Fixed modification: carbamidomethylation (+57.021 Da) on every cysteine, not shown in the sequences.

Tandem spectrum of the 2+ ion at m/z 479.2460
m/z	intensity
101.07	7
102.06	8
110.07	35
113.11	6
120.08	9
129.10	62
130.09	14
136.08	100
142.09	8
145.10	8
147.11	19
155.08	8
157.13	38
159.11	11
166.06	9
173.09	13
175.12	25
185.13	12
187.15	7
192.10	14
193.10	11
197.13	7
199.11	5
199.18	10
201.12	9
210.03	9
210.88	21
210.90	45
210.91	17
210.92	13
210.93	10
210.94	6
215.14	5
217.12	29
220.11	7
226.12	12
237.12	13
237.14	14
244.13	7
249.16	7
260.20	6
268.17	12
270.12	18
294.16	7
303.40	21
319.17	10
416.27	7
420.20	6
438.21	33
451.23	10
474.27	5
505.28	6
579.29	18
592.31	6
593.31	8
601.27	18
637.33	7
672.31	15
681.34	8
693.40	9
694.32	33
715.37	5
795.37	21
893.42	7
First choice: ATIAYPAHN [very strong, 99%]
Modifications: none
Elemental formula: C43H64N12O13
Theoretical neutral mass: 956.4716 Da
Mass error: +6.1 ppm
Share of listed intensity explained: 27%
Protein match: Intermembrane lipid transfer protein Vps13 (Vps13, A1Z713)
Location: 3313-3321
Taxon: Drosophila melanogaster
What each peak is: imm Y 136.08, imm H 110.07, y4 438.21, y2 270.12, y5 601.27, y6 672.31, b2 173.09, b3-H2O 268.17, b2-H2O 155.08, a2 145.10, y4-H2O 420.20
Further peaks fit a co-eluting peptide: YTDQFER (2+, m/z 479.72): y1 175.12, y3 451.23, y4 579.29, y5 694.32, y6 795.37

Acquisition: The sample under study is from Drosophila melanogaster. enzyme=trypsin. Which fragmentation method? HCD.